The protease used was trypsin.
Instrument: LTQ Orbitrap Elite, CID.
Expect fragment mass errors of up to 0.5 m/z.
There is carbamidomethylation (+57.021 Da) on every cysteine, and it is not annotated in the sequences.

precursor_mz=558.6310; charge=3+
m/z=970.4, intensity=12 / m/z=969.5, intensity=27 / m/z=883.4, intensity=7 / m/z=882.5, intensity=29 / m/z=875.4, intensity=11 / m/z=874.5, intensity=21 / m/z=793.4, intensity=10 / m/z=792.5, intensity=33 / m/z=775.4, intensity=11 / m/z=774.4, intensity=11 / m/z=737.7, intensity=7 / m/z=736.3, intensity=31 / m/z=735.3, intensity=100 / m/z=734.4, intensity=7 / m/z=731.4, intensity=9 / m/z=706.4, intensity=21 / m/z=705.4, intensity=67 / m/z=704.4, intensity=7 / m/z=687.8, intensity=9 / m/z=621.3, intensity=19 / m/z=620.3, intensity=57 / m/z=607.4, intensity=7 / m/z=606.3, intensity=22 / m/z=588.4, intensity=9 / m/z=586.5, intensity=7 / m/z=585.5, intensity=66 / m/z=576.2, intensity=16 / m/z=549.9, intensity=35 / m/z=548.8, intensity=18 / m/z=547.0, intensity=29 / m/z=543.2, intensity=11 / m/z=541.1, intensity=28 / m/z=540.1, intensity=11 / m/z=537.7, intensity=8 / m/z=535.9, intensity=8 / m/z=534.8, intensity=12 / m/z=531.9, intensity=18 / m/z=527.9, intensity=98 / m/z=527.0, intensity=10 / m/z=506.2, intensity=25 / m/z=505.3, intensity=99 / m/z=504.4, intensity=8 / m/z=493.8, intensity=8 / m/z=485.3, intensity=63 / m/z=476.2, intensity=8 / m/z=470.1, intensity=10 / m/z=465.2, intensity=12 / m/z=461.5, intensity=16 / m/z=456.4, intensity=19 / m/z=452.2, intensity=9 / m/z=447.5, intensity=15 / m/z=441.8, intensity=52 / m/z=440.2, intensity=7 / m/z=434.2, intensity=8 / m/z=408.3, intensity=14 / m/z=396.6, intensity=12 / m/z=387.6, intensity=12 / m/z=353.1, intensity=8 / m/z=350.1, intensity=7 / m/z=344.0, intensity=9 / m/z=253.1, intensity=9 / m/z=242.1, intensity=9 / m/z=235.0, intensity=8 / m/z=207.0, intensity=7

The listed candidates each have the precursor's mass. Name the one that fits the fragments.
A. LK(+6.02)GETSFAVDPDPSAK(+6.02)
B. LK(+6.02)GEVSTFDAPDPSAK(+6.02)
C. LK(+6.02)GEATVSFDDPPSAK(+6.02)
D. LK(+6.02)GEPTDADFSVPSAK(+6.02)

Result: C, LK(+6.02)GEATVSFDDPPSAK(+6.02).

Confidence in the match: 99%
Peaks accounted for:
m/z 408.3: y4
m/z 620.3: y6
m/z 735.3: y7
m/z 882.5: y8
m/z 441.8: y8 2+
m/z 969.5: y9
m/z 485.3: y9 2+
m/z 534.8: y10 2+
m/z 434.2: b4
m/z 606.3: b6
m/z 705.4: b7
m/z 353.1: b7 2+
m/z 792.5: b8
m/z 527.9: b10 2+
m/z 207.0: y2-NH3
m/z 476.2: y9-H2O 2+
m/z 588.4: b6-H2O
m/z 461.5: b9-H2O 2+
m/z 253.1: b5 2+ or y5 2+
m/z 505.3: y5 or b5
m/z 585.5: y11 2+ or b11 2+
m/z 607.4: b6 M+1
m/z 621.3: y6 M+1
m/z 706.4: b7 M+1
m/z 736.3: y7 M+1
m/z 793.4: b8 M+1
m/z 883.4: y8 M+1
m/z 970.4: y9 M+1